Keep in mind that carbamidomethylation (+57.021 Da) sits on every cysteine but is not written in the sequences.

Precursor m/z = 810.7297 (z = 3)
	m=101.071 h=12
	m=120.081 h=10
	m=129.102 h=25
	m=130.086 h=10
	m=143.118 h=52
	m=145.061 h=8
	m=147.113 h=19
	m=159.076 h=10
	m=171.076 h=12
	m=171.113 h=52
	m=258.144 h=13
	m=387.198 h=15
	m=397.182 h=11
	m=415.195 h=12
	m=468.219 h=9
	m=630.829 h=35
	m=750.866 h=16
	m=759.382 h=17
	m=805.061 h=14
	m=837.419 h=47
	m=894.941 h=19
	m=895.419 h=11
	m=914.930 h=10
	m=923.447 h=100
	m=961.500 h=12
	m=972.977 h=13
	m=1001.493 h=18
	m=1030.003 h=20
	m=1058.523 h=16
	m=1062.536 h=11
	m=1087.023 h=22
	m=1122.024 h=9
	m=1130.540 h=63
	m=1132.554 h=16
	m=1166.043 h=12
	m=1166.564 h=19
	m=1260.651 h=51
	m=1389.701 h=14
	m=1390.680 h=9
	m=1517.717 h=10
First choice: VASGGGGVGDGVQEPTTGNWRGMLK (prob. 99%)
Modifications: none | Calculated monoisotopic mass: 2429.1758 Da | Bond coverage: 14 of 24 | Source protein: Dynamin-1-like protein (DNM1L, O00429) | Neutral mass: 2429.167 Da | Residues the ladder does not order: V1-A2, G11-V12, P15-T17, G18-L24
Matched peaks: 101.07 (imm Q), 129.10 (y(1)-18), 130.09 (y(1)-17), 143.12 (a(2)), 145.06 (SG internal), 147.11 (y(1)), 159.08 (AS internal), 171.11 (b(2)), 258.14 (b(3)), 468.22 (b(7)-18), 630.83 (y(11)^2+), 750.87 (y(13)-17^2+), 759.38 (y(13)^2+), 805.06 (prec-17^3+), 837.42 (y(15)^2+), 894.94 (y(16)^2+), 895.42 (b(12)-18), 914.93 (y(17)-17^2+), 923.45 (y(17)^2+), 961.50 (y(8)), 972.98 (y(18)^2+), 1001.49 (y(19)^2+), 1030.00 (y(20)^2+), 1058.52 (y(21)^2+), 1087.02 (y(22)^2+), 1122.02 (y(23)-17^2+), 1130.54 (y(23)^2+), 1260.65 (y(11)), 1389.70 (y(12))

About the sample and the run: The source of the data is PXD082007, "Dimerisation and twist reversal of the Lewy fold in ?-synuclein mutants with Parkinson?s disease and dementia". Source species: Homo sapiens. The sample: material: brain; extract: sarkosyl-insoluble fraction; method: label-free LC-MS/MS, Q Exactive Plus. enzyme=trypsin. Fragmentation | HCD.